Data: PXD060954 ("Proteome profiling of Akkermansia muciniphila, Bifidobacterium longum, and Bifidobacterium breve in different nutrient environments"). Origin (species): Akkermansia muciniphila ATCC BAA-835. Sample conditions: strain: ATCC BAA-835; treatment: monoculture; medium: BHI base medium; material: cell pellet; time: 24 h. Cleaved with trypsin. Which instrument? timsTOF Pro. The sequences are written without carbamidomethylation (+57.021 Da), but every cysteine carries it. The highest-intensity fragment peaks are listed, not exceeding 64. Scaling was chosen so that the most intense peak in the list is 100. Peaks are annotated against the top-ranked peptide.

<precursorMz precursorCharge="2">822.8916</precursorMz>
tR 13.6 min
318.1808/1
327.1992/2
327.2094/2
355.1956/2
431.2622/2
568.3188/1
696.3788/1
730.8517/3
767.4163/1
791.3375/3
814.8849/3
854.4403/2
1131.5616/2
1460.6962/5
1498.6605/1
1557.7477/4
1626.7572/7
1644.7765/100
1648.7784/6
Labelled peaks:
y3+: 318.1808
b4+: 355.1956
y4+: 431.2622
y5+: 568.3188
y6+: 696.3788
y13++: 730.8517
y7+: 767.4163
b7+: 791.3375
y8+: 854.4403
y13+: 1460.6962
b14+: 1498.6605
y14+: 1557.7477
prec+: 1644.7765
Ranked matches:
1) SPGICFESAQHLNGK (confident)
Modified residues: only the fixed ones
Molecular formula: C70H109N21O23S
Monoisotopic mass: 1643.7726 Da
Precursor error: -2.4 ppm
Intensity explained: 86%
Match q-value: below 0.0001
Measured neutral mass: 1643.769 Da